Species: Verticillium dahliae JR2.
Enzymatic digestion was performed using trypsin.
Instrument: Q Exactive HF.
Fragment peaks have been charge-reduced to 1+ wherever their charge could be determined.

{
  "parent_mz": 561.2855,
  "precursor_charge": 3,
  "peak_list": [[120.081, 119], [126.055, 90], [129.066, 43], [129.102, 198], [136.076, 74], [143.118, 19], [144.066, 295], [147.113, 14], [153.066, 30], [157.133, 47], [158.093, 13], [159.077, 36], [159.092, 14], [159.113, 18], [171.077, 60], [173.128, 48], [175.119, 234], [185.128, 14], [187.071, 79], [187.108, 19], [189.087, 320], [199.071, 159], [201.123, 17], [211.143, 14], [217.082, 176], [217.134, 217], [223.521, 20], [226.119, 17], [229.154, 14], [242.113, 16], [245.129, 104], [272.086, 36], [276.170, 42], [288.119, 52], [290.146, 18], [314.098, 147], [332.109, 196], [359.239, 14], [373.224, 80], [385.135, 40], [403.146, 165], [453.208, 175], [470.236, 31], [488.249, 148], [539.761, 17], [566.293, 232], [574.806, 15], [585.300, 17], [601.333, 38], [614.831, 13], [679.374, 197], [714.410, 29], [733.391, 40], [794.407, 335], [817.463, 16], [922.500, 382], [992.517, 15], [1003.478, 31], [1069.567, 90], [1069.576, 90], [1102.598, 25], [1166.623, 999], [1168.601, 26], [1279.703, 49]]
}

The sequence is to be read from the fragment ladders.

At charge 3+, a precursor m/z of 561.2855 gives a neutral mass of 1680.835 Da.

In the y series, reading runs from the C-terminus and begins at water plus a proton (19.018):
y1 175.119: +156.101 = R
y2 290.146: +115.027 = D
y3 453.208: +163.062 = Y
y4 566.293: +113.085 = L/I
y5 679.374: +113.081 = L/I
y6 794.407: +115.033 = D
y7 922.500: +128.093 = K
y8 1069.567: +147.067 = F
y9 1166.623: +97.056 = P
y10 1279.703: +113.080 = L/I
Beyond the last y ion, up to the whole peptide (MH+): 402.14 = an unresolved gap

From a start of one proton (1.007), the b ions read from the N-terminal end:
b2 217.082: +216.075 = a gap (could be D + T, or E + S, in either order)
b3 332.109: +115.027 = D
b4 403.146: +71.037 = A
b(n) 1003.478: +600.332 = an unresolved gap

What the steps support is {216.075}DALPFKDLLYDR; they leave the rest open. I and L are not distinguished.

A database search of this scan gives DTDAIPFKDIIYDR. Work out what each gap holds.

DT accounts for the 216.075 gap (calc. 216.075).
The whole peptide comes to 1680.836 Da, against 1680.835 measured.

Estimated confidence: 99%
Peak assignments:
mz,ion
120.081,imm(F)
136.076,imm(Y)
157.133,int AI-CO
158.093,y1-NH3
159.077,int DA-CO
175.119,y1
185.128,int AI
187.071,int DA
189.087,a2
199.071,b2-H2O
211.143,int IP
217.082,b2
217.134,int PF-CO
245.129,int PF
276.170,int FK
288.119,int TDA
290.146,y2
314.098,b3-H2O
332.109,b3
373.224,int PFK
385.135,b4-H2O
403.146,b4
453.208,y3
488.249,int PFKD
566.293,y4
574.806,y9-H2O^2+
601.333,int PFKDI
679.374,y5
733.391,y12^2+
794.407,y6
922.500,y7
1003.478,b9
1069.567,y8
1166.623,y9
1279.703,y10